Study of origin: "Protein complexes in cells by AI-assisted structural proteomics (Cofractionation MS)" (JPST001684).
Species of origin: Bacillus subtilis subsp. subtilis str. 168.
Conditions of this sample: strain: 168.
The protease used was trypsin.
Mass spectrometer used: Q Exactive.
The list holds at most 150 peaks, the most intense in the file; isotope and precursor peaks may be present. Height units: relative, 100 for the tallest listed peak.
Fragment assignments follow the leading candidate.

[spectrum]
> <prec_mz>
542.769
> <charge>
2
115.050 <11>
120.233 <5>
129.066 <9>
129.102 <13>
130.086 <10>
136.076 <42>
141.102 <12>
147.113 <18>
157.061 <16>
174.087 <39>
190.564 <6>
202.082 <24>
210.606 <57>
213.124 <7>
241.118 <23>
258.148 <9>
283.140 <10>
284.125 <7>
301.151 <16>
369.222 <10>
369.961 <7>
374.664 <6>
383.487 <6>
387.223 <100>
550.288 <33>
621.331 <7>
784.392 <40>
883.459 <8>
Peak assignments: 147.113 y1 +K, 387.223 y3 +PE(+14.02), 550.288 y4 +Y, 621.331 y5 +A, 784.392 y6 +Y, 883.459 y7 +V, 202.082 b2 +NS, 301.151 b3 +V, 129.102 y1-H2O, 130.086 y1-NH3, 283.140 b3-H2O, 284.125 b3-NH3, 174.087 a2, 213.124 PE(+14.02)-CO internal, 241.118 PE(+14.02) internal, 136.076 Y immonium
Peptide call: NSVYAYPE(+14.02)K
P(correct): 85%
Lower-ranked matches: another sequence or form, 15%
Modified residues: methylation on E8 | Calculated mass: 1083.5237 Da | Bond coverage: 6 of 8 | From protein: Uncharacterized ATPase YjoB (yjoB, O34703) | Protein's organism: Bacillus subtilis | Measured neutral mass: 1083.523 Da | Stretches of unproven order: N1-S2, P7-E8